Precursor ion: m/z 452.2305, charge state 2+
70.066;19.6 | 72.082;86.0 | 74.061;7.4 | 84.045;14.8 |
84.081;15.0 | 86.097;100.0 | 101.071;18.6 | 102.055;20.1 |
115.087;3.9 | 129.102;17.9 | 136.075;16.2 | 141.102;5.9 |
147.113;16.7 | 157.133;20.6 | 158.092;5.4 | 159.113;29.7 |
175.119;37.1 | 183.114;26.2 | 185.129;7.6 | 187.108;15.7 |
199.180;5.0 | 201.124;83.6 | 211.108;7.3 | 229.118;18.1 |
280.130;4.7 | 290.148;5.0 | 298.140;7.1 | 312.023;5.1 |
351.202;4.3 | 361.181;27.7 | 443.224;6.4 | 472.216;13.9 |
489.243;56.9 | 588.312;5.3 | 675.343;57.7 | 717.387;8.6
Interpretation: EVSVQADR
Match probability: 99%
PTMs: none
Chemical formula: C36H62N12O15
Calculated mass: 902.4458 Da
Precursor error: +0.8 ppm
Intensity explained: 64%
Cleavages seen: 6 of 7
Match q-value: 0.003
Peak annotations: Imm-V 72.082 | a2 201.124 | y6 675.343 | y4 489.243 | y1 175.119 | internal VS-CO 159.113 | y3 361.181 | a1 102.055 | Imm-Q 101.071 | b2 229.118 | internal VS 187.108 | Imm-E-H2O 84.045 | y4-NH3 472.216 | b2-H2O 211.108 | b3-H2O 298.140 | precursor-H2O++ 443.224 | y1-NH3 158.092 | y5 588.312 | y2 290.148

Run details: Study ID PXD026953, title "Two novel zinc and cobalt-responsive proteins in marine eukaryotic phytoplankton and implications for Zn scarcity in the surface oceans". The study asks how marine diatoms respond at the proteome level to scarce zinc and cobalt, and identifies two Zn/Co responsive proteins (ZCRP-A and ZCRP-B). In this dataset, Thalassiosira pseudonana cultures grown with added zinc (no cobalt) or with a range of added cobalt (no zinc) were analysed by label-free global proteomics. Experimental condition: organism: Thalassiosira pseudonana; strain: CCMP1335; material: whole cells; treatment: zinc added (no cobalt); time: log phase; medium: EDTA-buffered trace metal seawater medium. The peptides result from digestion with trypsin. Instrument = Q Exactive.